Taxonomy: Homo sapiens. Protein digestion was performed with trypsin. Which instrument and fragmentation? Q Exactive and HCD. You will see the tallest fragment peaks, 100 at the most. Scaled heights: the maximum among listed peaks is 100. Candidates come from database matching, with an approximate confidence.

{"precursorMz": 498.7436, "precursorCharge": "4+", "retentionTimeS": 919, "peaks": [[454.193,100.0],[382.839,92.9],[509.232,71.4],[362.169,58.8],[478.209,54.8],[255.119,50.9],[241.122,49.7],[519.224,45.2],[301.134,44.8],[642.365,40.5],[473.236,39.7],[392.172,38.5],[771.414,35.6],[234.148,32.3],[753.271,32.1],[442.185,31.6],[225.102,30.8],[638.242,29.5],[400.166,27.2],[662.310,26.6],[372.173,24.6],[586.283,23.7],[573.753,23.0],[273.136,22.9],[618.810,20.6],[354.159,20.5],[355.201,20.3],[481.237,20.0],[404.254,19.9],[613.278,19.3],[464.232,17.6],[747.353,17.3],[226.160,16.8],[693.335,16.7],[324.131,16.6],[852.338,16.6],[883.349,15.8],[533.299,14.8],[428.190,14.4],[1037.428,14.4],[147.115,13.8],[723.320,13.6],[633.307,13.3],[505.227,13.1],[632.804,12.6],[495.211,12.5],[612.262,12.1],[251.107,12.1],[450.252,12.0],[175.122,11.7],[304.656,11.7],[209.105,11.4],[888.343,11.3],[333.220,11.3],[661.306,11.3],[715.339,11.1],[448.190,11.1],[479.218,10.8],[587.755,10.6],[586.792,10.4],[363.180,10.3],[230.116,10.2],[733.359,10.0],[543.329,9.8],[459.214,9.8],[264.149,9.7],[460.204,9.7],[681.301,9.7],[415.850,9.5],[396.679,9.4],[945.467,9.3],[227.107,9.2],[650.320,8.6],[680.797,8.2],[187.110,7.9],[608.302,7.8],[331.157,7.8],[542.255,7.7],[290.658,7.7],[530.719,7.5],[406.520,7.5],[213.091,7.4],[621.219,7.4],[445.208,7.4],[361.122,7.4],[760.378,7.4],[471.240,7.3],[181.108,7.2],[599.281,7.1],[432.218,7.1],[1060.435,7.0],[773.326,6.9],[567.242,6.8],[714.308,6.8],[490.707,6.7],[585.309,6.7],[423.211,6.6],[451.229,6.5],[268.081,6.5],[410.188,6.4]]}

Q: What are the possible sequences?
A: SHNASLHPTPEQC(cam)EAVSK - 99%

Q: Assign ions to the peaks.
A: 147.115 -> y1 +K, 234.148 -> y2 +S, 333.220 -> y3 +V, 404.254 -> y4 +A, 533.299 -> y5 +E, 693.335 -> y6 +C(cam), 225.102 -> b2 +SH, 410.188 -> b4 +NA, 747.353 -> b7 +SLH, 945.467 -> b9 +PT, 473.236 -> b9^2, 586.283 -> b11^2 +PE, 650.320 -> b12^2 +Q, 392.172 -> b4-H2O, 464.232 -> b9-H2O^2